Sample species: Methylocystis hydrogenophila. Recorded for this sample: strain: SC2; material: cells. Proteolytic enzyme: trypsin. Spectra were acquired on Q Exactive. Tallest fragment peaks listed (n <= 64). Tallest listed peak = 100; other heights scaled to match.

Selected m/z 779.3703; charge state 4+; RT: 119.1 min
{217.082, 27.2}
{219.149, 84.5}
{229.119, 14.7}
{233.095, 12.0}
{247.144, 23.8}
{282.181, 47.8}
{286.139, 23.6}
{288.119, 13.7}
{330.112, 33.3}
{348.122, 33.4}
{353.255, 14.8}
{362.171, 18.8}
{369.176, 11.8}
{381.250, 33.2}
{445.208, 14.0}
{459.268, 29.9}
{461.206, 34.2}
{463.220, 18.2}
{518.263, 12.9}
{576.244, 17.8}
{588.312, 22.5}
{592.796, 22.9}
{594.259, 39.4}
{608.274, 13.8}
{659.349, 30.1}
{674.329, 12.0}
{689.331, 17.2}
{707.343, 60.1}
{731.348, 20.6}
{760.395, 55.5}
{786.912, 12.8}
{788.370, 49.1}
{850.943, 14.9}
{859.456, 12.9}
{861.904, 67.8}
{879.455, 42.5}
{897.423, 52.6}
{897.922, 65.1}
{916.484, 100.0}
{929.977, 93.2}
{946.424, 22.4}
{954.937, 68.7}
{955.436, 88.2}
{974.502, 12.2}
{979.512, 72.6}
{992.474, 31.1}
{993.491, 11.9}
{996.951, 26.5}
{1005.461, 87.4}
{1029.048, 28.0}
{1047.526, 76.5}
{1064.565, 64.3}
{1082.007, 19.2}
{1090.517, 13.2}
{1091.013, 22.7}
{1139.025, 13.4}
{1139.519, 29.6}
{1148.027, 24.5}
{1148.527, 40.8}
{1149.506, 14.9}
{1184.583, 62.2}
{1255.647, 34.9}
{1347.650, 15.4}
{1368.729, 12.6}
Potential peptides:
- FVDTMIIDGLTDAFNNYHMGVTAENVAR (prob. 99%)
PTMs: none
Elemental formula: C136H208N36O44S2
Calculated mass: 3113.4587 Da
Explained intensity: 75%
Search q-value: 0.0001
Measured neutral mass: 3113.452 Da
Residues whose order the peaks leave open: F1-V2, N25-R28
Marked peaks:
{217.082, 27.2} internal DT
{219.149, 84.5} a2
{229.119, 14.7} internal ID
{233.095, 12.0} internal TM
{247.144, 23.8} b2
{282.181, 47.8} ?
{286.139, 23.6} internal IDG
{288.119, 13.7} internal TDA
{330.112, 33.3} internal DTM-H2O
{348.122, 33.4} internal DTM
{353.255, 14.8} ?
{362.171, 18.8} b3
{369.176, 11.8} ?
{381.250, 33.2} ?
{445.208, 14.0} b4-H2O
{459.268, 29.9} y4
{461.206, 34.2} internal DTMI
{463.220, 18.2} b4
{518.263, 12.9} ?
{576.244, 17.8} b5-H2O
{588.312, 22.5} y5
{592.796, 22.9} y11^2
{594.259, 39.4} b5
{608.274, 13.8} ?
{659.349, 30.1} y6
{674.329, 12.0} y12^2
{689.331, 17.2} b6-H2O
{707.343, 60.1} b6
{731.348, 20.6} y13^2
{760.395, 55.5} y7
{786.912, 12.8} ?
{788.370, 49.1} y14^2
{850.943, 14.9} ?
{859.456, 12.9} y8
{861.904, 67.8} y15^2
{879.455, 42.5} ?
{897.423, 52.6} y16^2
{897.922, 65.1} y16^2+i
{916.484, 100.0} y9
{929.977, 93.2} ?
{946.424, 22.4} y17-NH3^2
{954.937, 68.7} y17^2
{955.436, 88.2} y17^2+i
{974.502, 12.2} ?
{979.512, 72.6} ?
{992.474, 31.1} b9
{993.491, 11.9} ?
{996.951, 26.5} y18-NH3^2
{1005.461, 87.4} y18^2
{1029.048, 28.0} ?
{1047.526, 76.5} y10
{1064.565, 64.3} ?
{1082.007, 19.2} y20-NH3^2
{1090.517, 13.2} y20^2
{1091.013, 22.7} y20^2+i
{1139.025, 13.4} y21-H2O^2
{1139.519, 29.6} y21-NH3^2
{1148.027, 24.5} y21^2
{1148.527, 40.8} y21^2+i
{1149.506, 14.9} ?
{1184.583, 62.2} y11
{1255.647, 34.9} ?
{1347.650, 15.4} y12
{1368.729, 12.6} ?